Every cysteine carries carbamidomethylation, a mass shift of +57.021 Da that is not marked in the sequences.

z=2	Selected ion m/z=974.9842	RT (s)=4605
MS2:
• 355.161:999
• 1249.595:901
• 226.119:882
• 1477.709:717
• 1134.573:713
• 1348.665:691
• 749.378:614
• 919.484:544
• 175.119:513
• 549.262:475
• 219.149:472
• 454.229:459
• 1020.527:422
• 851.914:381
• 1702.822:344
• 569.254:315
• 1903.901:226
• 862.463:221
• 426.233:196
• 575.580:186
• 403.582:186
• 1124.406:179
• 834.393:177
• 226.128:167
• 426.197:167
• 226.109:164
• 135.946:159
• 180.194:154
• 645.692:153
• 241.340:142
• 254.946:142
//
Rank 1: FVPQEVDNTGITVASTDR
Match probability: 99%
Other contenders: none close
Formula: C83H133N23O31
Calculated mass: 1947.9538 Da
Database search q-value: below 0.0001
Source protein: Zinc finger CCCH domain-containing protein 15 (zc3h15, A0A8C4NRC9)
Position in protein: 332-349
Taxon: Dicentrarchus labrax
Peak annotations: internal-PQE 355.161 | y12 1249.595 | internal-PQ 226.119 | y14 1477.709 | y11 1134.573 | y13 1348.665 | y7 749.378 | y9 919.484 | y1 175.119 | y5 549.262 | a2 219.149 | internal-VPQE 454.229 | y10 1020.527 | y16++ 851.914 | y16 1702.822 | internal-PQEVD 569.254 | y8 862.463

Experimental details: Species: Dicentrarchus labrax. Proteolysis: trypsin. Analysis was carried out on Q Exactive.